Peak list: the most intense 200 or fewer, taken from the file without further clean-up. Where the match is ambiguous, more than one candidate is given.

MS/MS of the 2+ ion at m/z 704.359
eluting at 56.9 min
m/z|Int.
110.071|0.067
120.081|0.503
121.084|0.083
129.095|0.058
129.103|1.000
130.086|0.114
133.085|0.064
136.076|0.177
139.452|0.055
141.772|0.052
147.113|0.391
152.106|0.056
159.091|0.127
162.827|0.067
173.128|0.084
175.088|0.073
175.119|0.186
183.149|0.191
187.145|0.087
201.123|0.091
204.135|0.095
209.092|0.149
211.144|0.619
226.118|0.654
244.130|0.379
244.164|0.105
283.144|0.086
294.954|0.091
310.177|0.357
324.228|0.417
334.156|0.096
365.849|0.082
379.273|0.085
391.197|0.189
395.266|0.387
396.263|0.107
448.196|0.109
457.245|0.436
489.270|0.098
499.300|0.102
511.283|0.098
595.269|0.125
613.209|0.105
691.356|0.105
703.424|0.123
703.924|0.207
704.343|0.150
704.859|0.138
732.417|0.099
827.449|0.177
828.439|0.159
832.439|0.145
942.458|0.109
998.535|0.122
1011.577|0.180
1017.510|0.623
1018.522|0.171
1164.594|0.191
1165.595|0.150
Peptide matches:
#1 DKFWNFIFYK 99%
PTMs: none; Explained intensity: 52%; Cleavages seen: 5 of 9; Species: Homo sapiens; Residues the ladder does not order: D1-K2, W4-I7
Ions assigned: imm. F 120.08 | imm. F 13C 121.08 | y_1-18 129.10 | y_1-17 130.09 | imm. Y 136.08 | y_1 147.11 | imm. W 159.09 | b_2-18 226.12 | b_2 244.13 | y_2 310.18 | int(FW) 334.16 | b_3 391.20 | int(FWN) 448.20 | y_3 457.25 | int(FWNF) 595.27 | y_7 1017.51 | y_7 13C 1018.52 | y_8 1164.59 | y_8 13C 1165.60

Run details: The sample was taken from Homo sapiens. The digest was prepared with trypsin. Peptides were fragmented with HCD.